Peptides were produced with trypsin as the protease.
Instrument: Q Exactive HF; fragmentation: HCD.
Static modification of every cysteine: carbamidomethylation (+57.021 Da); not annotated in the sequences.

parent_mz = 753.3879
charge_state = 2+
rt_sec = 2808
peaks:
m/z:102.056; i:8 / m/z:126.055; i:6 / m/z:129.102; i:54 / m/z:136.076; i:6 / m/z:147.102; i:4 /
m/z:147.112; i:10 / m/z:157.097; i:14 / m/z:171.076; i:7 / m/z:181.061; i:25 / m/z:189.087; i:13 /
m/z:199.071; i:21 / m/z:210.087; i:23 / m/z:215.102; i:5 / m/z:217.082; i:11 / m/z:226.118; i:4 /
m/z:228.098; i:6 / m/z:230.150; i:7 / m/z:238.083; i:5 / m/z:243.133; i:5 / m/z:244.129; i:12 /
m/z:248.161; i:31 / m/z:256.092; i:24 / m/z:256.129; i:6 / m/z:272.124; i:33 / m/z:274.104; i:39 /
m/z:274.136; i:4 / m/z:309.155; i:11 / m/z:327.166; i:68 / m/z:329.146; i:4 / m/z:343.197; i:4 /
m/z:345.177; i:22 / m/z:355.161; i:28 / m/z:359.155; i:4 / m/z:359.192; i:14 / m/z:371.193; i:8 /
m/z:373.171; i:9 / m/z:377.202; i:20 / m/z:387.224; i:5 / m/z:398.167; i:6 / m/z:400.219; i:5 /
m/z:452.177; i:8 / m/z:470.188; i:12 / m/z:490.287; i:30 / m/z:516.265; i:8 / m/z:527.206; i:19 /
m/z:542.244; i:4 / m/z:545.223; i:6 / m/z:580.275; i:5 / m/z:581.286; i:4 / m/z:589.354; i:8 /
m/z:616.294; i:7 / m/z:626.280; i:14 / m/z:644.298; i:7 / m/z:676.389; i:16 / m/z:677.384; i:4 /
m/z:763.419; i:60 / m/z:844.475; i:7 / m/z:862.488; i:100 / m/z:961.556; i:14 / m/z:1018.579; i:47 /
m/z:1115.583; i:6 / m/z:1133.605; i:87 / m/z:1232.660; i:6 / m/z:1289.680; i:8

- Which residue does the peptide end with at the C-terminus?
  It is lysine (K).

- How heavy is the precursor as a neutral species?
  Neutral mass: 1504.761 Da; formula: (m/z − 1.00728) × 2.

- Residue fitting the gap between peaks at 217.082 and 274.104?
  Observed 57.022, residue mass 57.021, matched to glycine (G).

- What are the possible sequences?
  ESGVDGVVSSVLETK (prob. 99%)

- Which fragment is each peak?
  102.056: a1+, 129.102: y1-H2O+, 147.112: y1+, 157.097: int. GV, 189.087: a2+, 199.071: b2-H2O+, 215.102: int. VD, 217.082: b2+, 226.118: int. SGV-H2O, 230.150: y2-H2O+, 243.133: int. LE, 244.129: int. SGV, 248.161: y2+, 256.092: b3-H2O+, 272.124: int. GVD, 274.104: b3+, 329.146: int. GVDG, 343.197: int. GVVS, 345.177: a4+, 355.161: b4-H2O+, 359.155: int. SGVD, 359.192: y3-H2O+, 371.193: int. VDGV, 373.171: b4+, 377.202: y3+, 387.224: int. SSVL, 470.188: b5-H2O+, 490.287: y4+, 527.206: b6-H2O+, 545.223: b6+, 589.354: y5+, 626.280: b7-H2O+, 676.389: y6+, 763.419: y7+, 844.475: y8-H2O+, 862.488: y8+, 961.556: y9+, 1018.579: y10+, 1133.605: y11+